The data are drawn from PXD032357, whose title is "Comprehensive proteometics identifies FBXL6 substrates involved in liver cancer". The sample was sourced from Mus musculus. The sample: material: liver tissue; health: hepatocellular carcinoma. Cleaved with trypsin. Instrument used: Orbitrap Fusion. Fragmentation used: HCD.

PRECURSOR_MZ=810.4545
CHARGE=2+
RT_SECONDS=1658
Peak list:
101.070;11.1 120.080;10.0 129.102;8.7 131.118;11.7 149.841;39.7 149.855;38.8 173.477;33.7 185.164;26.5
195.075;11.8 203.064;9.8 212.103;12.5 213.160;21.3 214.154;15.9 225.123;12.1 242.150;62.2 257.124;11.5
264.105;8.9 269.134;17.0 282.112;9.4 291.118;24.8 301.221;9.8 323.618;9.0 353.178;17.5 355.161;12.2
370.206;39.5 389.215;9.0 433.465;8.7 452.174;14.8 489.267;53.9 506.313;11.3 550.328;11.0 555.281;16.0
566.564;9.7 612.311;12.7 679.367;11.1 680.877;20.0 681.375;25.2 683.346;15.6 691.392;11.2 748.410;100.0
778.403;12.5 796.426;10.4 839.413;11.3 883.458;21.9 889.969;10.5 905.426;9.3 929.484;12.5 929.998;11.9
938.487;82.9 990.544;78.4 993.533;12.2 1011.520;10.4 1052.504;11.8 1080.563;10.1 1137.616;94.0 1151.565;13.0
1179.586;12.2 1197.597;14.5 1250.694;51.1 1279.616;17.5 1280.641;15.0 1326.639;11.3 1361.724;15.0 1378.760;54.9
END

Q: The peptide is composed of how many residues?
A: 13 residues in total.

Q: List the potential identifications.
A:
1. LQQLFK[GG]GGQFAIR (confidence 99%)

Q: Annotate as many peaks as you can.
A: [(748.410, "y7+"), (1137.616, "y9+"), (990.544, "y8+"), (242.150, "b2+"), (1378.760, "y11+"), (1250.694, "y10+"), (370.206, "b3+"), (681.375, "y11-NH3++"), (353.178, "b3-NH3+"), (214.154, "a2+"), (1361.724, "y11-NH3+"), (225.123, "b2-NH3+"), (257.124, "int. QQ"), (506.313, "y4+"), (691.392, "y6+"), (101.070, "immonium Q"), (120.080, "immonium F"), (389.215, "int. QLF")]

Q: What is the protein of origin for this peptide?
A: Mitochondrial import receptor subunit TOM7 homolog (Tomm7, Q9D173), residues 12 to 24.

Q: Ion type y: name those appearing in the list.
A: y4, y6, y7, y8, y9, y10 and y11.

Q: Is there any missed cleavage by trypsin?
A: No missed sites.